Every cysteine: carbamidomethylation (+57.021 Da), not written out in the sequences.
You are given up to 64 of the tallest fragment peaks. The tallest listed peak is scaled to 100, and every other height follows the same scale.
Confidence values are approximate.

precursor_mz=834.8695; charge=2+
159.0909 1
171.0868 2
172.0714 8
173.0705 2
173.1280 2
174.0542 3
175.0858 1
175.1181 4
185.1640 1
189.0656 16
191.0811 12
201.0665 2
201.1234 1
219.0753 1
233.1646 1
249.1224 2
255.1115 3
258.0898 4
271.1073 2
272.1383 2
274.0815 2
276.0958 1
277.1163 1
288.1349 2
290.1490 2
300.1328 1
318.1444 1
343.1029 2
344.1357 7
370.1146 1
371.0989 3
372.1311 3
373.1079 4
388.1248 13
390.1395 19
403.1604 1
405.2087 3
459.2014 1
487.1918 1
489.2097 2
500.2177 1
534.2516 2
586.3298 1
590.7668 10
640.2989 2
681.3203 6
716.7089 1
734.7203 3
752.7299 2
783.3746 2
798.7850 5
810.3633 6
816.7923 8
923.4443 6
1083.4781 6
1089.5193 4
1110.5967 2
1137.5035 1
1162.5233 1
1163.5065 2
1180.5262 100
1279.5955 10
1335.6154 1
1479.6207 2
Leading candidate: NGW(+31.99)VPCLEFETER
Confidence in the match: 90%
Alternatives: -
PTMs: dioxidation on W3 | Theoretical neutral mass: 1667.7250 Da | Precursor mass error: -0.3 ppm | Intensity explained: 63% | Backbone bonds with an ion: 10 of 12 | Measured neutral mass: 1667.724 Da | Order taken from the database: N1-G2, T11-E12
Peaks accounted for: 1180.5262: y9 | 390.1395: b3 | 1279.5955: y10 | 590.7668: y9++ | 172.0714: b2 | 923.4443: y7 | 681.3203: y5 | 810.3633: y6 | 1083.4781: y8 | 258.0898: internal PC | 175.1181: y1 | 405.2087: y3 | 372.1311: b3-H2O | 1163.5065: y9-NH3 | 489.2097: b4 | 290.1490: internal W(+31.99)V-CO | 249.1224: internal EF-CO | 534.2516: y4 | 640.2989: y10++ | 277.1163: internal EF | 318.1444: internal W(+31.99)V | 500.2177: internal PCLE | 276.0958: internal GW(+31.99) | 403.1604: internal CLE | 159.0909: Imm-W | 1162.5233: y9-H2O

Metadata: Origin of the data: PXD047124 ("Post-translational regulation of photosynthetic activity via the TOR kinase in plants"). organism=Nicotiana benthamiana. Recorded for this sample: material: leaf. Protease: trypsin. Fragmentation: HCD; instrument: Q Exactive.